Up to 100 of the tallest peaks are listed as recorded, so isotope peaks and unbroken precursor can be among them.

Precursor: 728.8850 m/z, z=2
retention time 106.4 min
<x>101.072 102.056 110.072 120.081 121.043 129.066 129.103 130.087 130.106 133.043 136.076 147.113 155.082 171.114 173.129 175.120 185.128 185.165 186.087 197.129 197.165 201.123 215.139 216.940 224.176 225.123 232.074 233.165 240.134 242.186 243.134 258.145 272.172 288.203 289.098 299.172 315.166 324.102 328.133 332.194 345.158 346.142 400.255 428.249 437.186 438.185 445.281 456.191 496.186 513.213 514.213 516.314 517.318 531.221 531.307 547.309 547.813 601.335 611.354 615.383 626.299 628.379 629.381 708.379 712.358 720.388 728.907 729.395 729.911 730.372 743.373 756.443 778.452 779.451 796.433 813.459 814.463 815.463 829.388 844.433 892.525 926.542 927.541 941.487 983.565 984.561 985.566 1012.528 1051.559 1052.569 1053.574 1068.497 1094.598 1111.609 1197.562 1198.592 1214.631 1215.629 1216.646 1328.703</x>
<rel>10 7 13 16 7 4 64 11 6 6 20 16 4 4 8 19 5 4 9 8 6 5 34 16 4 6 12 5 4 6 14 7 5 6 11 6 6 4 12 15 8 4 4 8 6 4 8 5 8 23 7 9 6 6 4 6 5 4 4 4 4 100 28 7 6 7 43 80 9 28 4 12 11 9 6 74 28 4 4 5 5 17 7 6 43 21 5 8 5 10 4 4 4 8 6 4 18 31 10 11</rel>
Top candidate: ELCQGLGQPGSVLR (secure, 99%)
Modifications: none; Calculated monoisotopic mass: 1455.7504 Da; Precursor mass error: +3.5 ppm; Backbone bonds with an ion: 9 of 13; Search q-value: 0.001; Source protein: Ribonuclease inhibitor (RNH1, P13489); Position in protein: 360-373; Taxon: Homo sapiens; Neutral mass: 1455.755 Da; Order not fixed by the main ion series: E1-L2, P9-V12
Fragment assignments: 101.07: imm. Q, 102.06: a1, 155.08: internal PG, 171.11: internal GL, 175.12: y1, 186.09: internal QG, 215.14: a2, 225.12: b2-H2O, 232.07: internal CQ, 243.13: b2, 288.20: y2, 289.10: internal CQG, 299.17: internal QGL, 328.13: b3-H2O, 345.16: internal LCQ, 346.14: b3, 456.19: b4-H2O, 513.21: b5-H2O, 514.21: b5-H2O iso1, 531.22: b5, 547.31: y11-H2O++, 547.81: y11-H2O++ iso1, 611.35: y6-NH3, 626.30: b6-H2O, 628.38: y6, 629.38: y6 iso1, 756.44: y7, 796.43: y8-NH3, 813.46: y8, 814.46: y8 iso1, 815.46: y8 iso2, 829.39: b8, 926.54: y9, 927.54: y9 iso1, 983.57: y10, 984.56: y10 iso1, 985.57: y10 iso2, 1094.60: y11-NH3, 1111.61: y11, 1214.63: y12

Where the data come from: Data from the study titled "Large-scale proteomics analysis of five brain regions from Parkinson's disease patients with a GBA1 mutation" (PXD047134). The sample comes from Homo sapiens. Experimental condition: material: brain tissue; clinical group: idiopathic Parkinson's disease. Proteins were digested with trypsin. Instrument = Q Exactive HF; fragmentation = HCD.